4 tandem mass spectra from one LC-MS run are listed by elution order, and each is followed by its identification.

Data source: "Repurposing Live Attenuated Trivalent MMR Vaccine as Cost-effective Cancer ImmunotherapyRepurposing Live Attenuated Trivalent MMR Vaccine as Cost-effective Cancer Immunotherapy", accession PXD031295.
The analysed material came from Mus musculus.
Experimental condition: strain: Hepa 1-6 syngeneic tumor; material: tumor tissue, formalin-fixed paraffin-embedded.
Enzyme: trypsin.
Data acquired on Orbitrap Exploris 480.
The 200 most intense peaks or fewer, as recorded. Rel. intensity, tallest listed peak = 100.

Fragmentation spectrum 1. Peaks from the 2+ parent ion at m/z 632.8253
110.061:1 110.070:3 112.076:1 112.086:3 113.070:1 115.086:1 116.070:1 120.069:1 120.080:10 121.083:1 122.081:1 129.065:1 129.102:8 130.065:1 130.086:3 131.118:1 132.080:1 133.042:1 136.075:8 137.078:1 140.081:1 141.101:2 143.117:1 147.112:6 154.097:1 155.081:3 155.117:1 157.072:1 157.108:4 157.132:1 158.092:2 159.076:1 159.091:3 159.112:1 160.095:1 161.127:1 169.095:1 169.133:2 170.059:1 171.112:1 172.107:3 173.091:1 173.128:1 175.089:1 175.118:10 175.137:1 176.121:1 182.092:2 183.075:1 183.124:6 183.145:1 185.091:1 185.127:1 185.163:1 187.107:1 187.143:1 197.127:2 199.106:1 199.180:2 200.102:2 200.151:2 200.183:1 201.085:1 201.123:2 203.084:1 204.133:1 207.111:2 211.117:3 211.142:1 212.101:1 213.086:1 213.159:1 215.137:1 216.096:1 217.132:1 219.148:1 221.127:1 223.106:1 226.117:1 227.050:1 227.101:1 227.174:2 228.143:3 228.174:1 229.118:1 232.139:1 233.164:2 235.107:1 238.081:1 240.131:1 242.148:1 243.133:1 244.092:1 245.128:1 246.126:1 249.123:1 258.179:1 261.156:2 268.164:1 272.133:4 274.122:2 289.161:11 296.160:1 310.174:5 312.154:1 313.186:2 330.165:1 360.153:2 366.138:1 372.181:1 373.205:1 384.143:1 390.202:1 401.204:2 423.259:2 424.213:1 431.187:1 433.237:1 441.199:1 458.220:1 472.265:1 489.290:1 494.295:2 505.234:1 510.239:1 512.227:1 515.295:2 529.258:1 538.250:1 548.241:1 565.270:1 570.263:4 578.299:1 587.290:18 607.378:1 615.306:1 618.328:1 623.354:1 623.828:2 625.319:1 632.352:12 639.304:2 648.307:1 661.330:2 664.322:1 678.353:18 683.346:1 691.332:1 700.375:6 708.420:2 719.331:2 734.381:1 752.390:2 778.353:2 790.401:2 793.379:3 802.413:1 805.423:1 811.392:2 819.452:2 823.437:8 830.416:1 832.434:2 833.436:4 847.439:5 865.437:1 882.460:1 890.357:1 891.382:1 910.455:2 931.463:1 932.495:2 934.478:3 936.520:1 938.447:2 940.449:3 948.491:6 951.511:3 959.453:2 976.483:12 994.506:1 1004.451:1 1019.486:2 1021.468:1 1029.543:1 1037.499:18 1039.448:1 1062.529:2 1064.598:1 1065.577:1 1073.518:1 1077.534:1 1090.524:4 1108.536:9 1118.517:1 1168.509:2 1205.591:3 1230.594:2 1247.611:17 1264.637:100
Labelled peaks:
y1 175.118
y2 289.161
y4 565.270
y5 678.353
y6 793.379
y7 940.449
y8 1037.499
y9 1108.536
b2 228.143
b4 472.265
b5 587.290
b6 700.375
b7 847.439
b8 976.483
b9 1090.524
y1-H2O 157.108
y1-NH3 158.092
y2-NH3 272.133
y4-NH3 548.241
y5-NH3 661.330
y8-H2O 1019.486
b2-NH3 211.117
b5-NH3 570.263
b6-NH3 683.346
b7-NH3 830.416
b8-NH3 959.453
a2 200.151
a7 819.452
a8 948.491
a9 1062.529
precursor 1264.637
PFD internal 360.153
LFE internal 390.202
APFD internal 431.187
Imm-R-NH3 112.086
Imm-F 120.080
Imm-F isotope 121.083
y1 isotope 176.121
Matches:
- RAPFDLFENR, 0.99
Modified residues: none
Molecular formula: C57H85N17O16
Precursor mass error: +0.0 ppm
Taxon: Mus musculus
Order not fixed by the main ion series: none
Another precursor seems to contribute: QALQDTLALYK, 2+, precursor 632.35. Ions: y1 147.112, b2 200.102, y2 310.174, b3 313.186, y3 423.259, y4 494.295, y5 607.378, y6 708.420, y8 951.511, y9 1064.598

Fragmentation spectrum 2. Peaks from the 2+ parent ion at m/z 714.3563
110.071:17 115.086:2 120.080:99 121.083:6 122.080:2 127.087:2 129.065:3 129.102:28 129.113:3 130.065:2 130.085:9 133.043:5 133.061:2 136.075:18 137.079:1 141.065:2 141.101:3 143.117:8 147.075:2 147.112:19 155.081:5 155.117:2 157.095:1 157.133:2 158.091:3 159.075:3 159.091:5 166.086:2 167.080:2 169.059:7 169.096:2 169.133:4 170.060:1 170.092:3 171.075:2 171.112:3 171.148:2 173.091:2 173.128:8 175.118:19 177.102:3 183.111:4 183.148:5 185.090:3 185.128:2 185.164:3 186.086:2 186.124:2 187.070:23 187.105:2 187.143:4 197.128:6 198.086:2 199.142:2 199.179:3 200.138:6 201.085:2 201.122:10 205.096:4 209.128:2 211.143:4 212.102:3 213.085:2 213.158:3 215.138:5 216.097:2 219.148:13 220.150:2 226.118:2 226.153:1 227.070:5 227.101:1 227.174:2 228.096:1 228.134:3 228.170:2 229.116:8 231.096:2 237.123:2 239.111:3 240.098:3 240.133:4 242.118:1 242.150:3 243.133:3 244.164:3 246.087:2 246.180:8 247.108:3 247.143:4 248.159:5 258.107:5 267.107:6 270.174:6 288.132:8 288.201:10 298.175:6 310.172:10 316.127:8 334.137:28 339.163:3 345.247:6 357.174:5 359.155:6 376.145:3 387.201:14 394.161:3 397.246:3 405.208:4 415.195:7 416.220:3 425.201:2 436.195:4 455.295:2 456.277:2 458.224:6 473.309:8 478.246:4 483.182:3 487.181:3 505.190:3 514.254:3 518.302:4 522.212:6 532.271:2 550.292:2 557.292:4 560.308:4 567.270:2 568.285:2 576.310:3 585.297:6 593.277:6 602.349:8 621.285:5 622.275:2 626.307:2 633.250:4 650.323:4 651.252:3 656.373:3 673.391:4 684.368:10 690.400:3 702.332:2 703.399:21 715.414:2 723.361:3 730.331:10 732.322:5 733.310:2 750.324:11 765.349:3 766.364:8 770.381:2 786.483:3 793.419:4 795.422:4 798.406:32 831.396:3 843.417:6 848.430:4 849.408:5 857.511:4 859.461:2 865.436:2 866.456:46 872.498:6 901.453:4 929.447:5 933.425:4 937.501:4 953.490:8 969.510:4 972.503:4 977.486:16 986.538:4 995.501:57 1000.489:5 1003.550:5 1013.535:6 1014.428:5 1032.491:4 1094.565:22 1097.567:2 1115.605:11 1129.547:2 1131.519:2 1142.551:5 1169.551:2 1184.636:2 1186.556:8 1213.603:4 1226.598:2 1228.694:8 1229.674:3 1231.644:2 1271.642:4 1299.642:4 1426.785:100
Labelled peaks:
y1 147.112
y2 246.180
y3 345.247
y4 473.309
y5 602.349
y6 703.399
y7 866.456
y8 995.501
y9 1094.565
b2 187.070
b3 334.137
y1-H2O 129.102
y1-NH3 130.085
y2-H2O 228.170
y4-H2O 455.295
y4-NH3 456.277
y8-H2O 977.486
b2-H2O 169.059
b3-H2O 316.127
b4-H2O 415.195
a2 159.075
EQV-H2O internal 339.163
EQV internal 357.174
TEQ internal 359.155
EYT-H2O internal 376.145
EYT internal 394.161
TEQV internal 458.224
Imm-F 120.080
Imm-Y 136.075
Imm-F isotope 121.083
Imm-Y isotope 137.079
Matches:
- EGFVEYTEQVVK, 0.99
Modified residues: none
Molecular formula: C65H98N14O22
Precursor mass error: +0.0 ppm
Order not fixed by the main ion series: E1-G2
Another precursor seems to contribute: HEPLVLFC[+57.0215]ESC[+57.0215]DTLTC[+57.0215]R, 3+, precursor 712.99. Ions: y1 175.118, b2 267.107, y3 436.195, b5 576.310, y5 650.323, y6 765.349

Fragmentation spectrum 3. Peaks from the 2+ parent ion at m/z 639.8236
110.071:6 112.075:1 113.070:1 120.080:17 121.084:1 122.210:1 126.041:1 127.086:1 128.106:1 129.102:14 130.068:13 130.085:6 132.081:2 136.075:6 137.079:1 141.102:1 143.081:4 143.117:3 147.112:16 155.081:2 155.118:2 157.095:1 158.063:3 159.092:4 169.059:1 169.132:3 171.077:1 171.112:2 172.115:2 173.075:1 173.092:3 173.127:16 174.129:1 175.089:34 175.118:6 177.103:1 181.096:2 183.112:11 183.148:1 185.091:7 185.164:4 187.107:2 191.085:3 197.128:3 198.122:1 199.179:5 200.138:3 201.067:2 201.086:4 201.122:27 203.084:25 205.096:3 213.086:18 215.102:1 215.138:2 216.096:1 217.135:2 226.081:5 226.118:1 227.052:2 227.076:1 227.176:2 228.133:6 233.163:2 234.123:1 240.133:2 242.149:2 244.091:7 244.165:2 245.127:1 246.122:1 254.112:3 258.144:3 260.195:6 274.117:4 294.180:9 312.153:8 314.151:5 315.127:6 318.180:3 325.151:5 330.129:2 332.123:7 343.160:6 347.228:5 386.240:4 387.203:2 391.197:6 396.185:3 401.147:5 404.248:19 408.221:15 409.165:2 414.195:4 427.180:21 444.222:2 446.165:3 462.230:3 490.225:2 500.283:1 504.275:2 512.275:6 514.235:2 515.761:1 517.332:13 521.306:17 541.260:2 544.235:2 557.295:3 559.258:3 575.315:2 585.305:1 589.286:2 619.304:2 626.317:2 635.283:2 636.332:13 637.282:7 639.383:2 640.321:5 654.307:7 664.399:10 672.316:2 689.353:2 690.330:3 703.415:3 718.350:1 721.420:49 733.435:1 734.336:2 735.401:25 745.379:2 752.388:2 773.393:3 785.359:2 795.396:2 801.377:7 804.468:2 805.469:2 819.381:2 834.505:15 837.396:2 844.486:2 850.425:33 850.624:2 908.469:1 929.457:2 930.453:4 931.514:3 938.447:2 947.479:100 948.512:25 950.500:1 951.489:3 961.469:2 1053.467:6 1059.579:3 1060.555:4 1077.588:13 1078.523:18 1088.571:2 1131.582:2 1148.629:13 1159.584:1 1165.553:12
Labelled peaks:
y1 147.112
y2 294.180
y3 408.221
y4 521.306
y5 636.332
y6 735.401
y7 850.425
y8 947.479
y9 1078.523
y10 1165.553
b2 201.122
b5 544.235
y1-H2O 129.102
y1-NH3 130.085
y3-NH3 391.197
y4-NH3 504.275
y5-NH3 619.304
y8-NH3 930.453
b2-H2O 183.112
b3-H2O 314.151
a2 173.127
PDV internal 312.153
DVD internal 330.129
DLN internal 343.160
PDVD internal 427.180
DLNF internal 490.225
PDVDLN internal 654.307
Imm-F 120.080
Imm-F isotope 121.084
a2 isotope 174.129
Matches:
- ISMPDVDLNFK, 0.98
Modified residues: none
Molecular formula: C57H91N13O18S
Precursor mass error: +0.1 ppm
Taxon: Mus musculus
Order not fixed by the main ion series: none
Another precursor seems to contribute: MAENLGFLGSLK, 2+, precursor 640.34. Ions: b2 203.084, y2 260.195, b3 332.123, y3 347.228, y4 404.248, b4 446.165, y5 517.332, y6 664.399, y7 721.420, y8 834.505, y10 1077.588, y11 1148.629

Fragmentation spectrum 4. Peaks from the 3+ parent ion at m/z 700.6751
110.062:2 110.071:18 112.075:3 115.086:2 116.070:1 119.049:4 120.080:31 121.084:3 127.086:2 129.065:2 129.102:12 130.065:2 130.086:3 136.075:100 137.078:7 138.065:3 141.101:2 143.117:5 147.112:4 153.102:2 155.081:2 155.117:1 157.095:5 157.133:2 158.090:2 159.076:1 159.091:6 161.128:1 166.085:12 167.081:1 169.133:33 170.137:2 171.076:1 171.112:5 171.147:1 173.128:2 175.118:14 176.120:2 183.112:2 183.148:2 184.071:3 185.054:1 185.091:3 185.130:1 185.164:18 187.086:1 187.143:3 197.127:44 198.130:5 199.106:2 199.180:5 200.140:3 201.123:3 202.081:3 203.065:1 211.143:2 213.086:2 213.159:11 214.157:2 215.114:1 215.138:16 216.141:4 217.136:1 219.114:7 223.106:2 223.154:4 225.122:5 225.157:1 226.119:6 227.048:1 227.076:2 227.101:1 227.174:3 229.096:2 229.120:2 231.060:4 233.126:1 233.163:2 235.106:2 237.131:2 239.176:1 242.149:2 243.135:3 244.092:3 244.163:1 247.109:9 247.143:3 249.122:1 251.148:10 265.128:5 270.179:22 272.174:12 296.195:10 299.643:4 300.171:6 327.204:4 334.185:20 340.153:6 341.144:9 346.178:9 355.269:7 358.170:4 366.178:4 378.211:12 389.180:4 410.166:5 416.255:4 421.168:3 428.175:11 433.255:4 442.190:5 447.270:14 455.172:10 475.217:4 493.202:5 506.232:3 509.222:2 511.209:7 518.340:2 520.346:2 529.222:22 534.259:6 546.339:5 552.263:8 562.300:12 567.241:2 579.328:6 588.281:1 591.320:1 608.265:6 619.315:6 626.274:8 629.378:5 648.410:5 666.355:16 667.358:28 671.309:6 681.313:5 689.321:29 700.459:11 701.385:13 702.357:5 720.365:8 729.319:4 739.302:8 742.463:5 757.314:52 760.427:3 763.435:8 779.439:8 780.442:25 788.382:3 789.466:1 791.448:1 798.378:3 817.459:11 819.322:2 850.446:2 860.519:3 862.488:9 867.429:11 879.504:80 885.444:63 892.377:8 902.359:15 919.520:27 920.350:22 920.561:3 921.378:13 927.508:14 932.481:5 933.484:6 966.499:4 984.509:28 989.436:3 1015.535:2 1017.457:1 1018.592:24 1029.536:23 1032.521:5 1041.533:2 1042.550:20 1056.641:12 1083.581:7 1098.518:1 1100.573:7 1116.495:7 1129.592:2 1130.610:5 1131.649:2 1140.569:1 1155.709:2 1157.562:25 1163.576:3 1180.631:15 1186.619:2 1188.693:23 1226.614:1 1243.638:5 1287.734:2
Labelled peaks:
y1 166.085
y5 552.263
y6 689.321
y7 788.382
y8 885.444
y9 984.509
y10 1083.581
y11 1180.631
b2 199.106
b4 442.190
b5 529.222
b6 626.274
b7 757.314
b10 1116.495
y2-H2O 249.122
y4-H2O 421.168
y6-H2O 671.309
y8-H2O 867.429
y9-H2O 966.499
b5-H2O 511.209
b6-H2O 608.265
b7-H2O 739.302
b8-H2O 902.359
a2 171.112
a7 729.319
PVV internal 296.195
PVH internal 334.185
PQD internal 341.144
HLD internal 366.178
PQDS internal 428.175
VPVH internal 433.255
PVHL internal 447.270
PMYPV internal 588.281
PVHLDG internal 619.315
Imm-H 110.071
Imm-F 120.080
Imm-Y 136.075
Imm-F isotope 121.084
Imm-Y isotope 137.078
Matches:
- TPQDSPMYPVVPVHLDGTF, 0.99
Modified residues: none
Molecular formula: C96H142N22O29S
Precursor mass error: +0.0 ppm
Order not fixed by the main ion series: T1-P2, Q3-D4, L15-T18
Another precursor seems to contribute: WLAPDGLIFPDR, 2+, precursor 700.37. Ions: y1 175.118, b2 300.171, y6 760.427, y8 932.481, y9 1029.536, y10 1100.573